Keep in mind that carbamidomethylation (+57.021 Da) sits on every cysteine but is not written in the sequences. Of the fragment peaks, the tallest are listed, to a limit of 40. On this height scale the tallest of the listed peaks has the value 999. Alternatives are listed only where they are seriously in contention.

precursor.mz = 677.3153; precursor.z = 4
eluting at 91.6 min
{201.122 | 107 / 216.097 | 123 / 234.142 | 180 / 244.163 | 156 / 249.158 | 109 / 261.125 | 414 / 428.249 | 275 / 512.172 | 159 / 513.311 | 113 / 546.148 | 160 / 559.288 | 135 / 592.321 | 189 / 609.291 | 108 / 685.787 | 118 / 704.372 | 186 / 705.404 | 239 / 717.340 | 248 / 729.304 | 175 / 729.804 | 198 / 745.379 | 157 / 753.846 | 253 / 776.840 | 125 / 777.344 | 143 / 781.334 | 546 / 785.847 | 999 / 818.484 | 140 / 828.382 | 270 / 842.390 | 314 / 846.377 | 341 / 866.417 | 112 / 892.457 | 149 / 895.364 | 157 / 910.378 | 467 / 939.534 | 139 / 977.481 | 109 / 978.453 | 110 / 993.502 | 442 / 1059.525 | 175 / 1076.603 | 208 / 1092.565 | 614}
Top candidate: ISNTLM(ox)HVFHSDGDLIEGDM(ox)DLSK, probability 0.90
Modified residues: oxidation on M6 and oxidation on M20
Calculated mass: 2705.2313 Da
Bonds covered: 8 of 23
Observed mass: 2705.232 Da
Stretches of unproven order: I1-S2, N3-F9, H10-D14, G18-D19, M20-L22, S23-K24
Identified fragments:
234.142  y(2)
609.291  y(5)
781.334  y(7)
910.378  y(8)
201.122  b(2)
1059.525  b(9)
785.847  b(14)(2+)
842.390  b(15)(2+)
717.340  y(7)-64
846.377  y(8)-64
776.840  b(14)-18(2+)
777.344  b(14)-18(2+) 13C

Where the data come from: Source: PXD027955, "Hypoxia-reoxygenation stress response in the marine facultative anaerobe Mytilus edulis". organism=Mytilus edulis. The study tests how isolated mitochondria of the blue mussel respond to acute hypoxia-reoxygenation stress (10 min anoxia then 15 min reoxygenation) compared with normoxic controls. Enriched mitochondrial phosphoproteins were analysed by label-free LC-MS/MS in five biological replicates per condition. Experimental condition: material: digestive gland mitochondria; extract: phosphoprotein enrichment; treatment: hypoxia-reoxygenation (10 min anoxia, 15 min reoxygenation). The protease used was trypsin. For these measurements the instrument was Q Exactive.